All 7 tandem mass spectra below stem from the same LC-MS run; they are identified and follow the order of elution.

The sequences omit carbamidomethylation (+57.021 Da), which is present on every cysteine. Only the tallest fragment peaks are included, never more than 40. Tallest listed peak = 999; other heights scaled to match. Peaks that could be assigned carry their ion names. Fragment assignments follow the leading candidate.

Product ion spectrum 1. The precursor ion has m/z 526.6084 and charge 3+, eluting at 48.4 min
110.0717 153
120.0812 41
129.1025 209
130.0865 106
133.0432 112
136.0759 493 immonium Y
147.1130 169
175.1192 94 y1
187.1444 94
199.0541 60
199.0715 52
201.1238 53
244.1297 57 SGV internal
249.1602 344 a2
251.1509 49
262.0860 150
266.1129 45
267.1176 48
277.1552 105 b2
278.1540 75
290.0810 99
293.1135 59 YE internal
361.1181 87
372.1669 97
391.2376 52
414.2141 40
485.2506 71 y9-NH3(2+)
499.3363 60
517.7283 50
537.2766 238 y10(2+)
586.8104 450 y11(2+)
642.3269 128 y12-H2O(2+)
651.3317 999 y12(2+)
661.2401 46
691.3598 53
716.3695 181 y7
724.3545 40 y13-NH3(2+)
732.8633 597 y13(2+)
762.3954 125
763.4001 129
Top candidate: IYEVSNRPSGVSNR [good]

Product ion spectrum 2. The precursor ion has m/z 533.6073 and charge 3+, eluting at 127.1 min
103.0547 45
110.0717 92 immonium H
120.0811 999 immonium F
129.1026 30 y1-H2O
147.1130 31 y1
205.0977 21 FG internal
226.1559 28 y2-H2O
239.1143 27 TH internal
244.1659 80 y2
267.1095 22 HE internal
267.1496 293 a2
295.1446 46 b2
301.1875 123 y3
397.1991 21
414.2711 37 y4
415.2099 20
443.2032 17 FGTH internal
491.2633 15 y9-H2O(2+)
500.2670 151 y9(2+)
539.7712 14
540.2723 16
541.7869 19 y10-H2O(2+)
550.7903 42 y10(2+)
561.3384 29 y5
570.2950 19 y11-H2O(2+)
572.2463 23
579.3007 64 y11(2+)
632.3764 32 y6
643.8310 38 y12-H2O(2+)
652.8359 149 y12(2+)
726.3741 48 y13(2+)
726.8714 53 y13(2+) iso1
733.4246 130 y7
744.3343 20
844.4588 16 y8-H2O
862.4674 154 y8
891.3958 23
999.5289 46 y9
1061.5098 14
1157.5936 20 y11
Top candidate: FFFGTHETAFLGPK [firm]

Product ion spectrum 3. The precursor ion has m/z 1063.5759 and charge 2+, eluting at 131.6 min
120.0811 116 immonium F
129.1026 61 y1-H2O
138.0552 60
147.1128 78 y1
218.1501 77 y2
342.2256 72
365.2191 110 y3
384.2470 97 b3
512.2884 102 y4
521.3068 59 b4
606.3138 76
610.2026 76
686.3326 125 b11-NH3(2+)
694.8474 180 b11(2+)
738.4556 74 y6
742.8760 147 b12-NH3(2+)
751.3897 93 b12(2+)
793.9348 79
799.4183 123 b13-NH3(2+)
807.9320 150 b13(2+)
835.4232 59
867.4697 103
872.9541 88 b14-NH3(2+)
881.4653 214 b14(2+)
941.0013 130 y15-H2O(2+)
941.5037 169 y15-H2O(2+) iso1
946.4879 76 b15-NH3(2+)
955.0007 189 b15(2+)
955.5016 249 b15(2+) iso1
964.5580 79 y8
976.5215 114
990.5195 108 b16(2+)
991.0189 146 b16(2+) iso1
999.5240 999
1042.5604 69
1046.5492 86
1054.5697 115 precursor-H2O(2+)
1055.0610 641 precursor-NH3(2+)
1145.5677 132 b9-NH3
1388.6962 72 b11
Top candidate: ARRHPYFYAPELLFFAK [firm]

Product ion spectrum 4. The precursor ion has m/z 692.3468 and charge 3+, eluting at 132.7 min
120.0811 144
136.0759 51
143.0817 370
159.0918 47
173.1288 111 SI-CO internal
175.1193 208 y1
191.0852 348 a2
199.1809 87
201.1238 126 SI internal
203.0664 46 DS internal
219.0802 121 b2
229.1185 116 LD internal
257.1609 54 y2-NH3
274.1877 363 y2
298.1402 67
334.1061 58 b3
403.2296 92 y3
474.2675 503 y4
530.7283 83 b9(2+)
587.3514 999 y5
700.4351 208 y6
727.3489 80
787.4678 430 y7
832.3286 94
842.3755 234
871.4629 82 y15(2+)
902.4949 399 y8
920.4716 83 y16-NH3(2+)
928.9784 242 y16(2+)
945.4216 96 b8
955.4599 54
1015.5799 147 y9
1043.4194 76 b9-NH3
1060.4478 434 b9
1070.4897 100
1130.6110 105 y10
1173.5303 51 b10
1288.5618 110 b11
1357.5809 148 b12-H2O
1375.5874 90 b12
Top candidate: SMDNNRNLDLDSIIAEVR [firm]

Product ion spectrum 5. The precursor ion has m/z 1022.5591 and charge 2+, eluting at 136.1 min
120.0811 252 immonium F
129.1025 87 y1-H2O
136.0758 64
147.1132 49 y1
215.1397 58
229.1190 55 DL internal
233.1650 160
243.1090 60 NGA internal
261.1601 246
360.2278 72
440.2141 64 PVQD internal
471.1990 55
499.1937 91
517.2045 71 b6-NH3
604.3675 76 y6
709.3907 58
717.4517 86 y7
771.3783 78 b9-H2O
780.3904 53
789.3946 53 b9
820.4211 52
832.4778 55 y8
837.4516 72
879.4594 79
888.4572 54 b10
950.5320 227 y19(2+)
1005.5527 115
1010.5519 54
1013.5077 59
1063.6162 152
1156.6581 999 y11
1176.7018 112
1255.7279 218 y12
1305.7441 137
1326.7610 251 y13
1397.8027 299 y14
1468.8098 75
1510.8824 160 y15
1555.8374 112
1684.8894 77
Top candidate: GSFNGALAAVPVQDLGSTVIK [firm]

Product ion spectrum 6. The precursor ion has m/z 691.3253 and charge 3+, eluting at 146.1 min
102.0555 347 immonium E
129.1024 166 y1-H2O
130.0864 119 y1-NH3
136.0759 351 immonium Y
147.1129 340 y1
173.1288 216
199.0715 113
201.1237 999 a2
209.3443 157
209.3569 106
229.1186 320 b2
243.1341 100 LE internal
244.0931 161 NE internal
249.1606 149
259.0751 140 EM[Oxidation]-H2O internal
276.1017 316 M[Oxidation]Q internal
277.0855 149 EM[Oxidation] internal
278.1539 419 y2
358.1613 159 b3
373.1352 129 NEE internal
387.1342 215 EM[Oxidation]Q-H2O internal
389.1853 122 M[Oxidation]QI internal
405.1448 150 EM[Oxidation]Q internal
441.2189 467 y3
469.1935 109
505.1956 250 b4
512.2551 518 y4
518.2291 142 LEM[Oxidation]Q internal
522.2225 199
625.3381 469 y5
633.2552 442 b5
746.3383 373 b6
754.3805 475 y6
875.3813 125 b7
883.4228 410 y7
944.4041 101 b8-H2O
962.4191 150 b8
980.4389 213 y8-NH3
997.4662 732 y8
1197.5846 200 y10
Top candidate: DLEM[Oxidation]QIESLNEELAYMK [firm]

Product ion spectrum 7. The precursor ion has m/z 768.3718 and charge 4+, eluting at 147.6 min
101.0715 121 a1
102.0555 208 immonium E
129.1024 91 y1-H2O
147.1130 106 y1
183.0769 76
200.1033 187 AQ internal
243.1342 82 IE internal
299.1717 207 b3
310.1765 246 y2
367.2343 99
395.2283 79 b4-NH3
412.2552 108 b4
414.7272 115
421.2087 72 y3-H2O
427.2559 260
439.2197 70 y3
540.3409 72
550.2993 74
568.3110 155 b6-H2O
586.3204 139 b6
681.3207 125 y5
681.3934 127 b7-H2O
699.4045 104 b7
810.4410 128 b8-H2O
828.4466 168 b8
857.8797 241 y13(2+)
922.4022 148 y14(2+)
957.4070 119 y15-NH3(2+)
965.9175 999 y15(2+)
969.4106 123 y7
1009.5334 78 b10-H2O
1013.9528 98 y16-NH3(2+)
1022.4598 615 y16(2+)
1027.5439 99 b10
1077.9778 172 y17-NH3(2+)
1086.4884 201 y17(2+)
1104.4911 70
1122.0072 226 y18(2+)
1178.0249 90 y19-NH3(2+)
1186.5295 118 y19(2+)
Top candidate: QGLISSIEAQLSELRSEMECQNQEYK [firm]

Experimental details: Material from Homo sapiens was analysed. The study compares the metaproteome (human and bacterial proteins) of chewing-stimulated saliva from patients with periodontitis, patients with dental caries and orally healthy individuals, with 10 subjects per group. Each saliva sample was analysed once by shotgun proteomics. The sample: material: stimulated saliva; extract: LysC and trypsin digest; method: nano-LC C18 reversed phase, Q Exactive HF, top12 DDA HCD. Fragmentation type: HCD.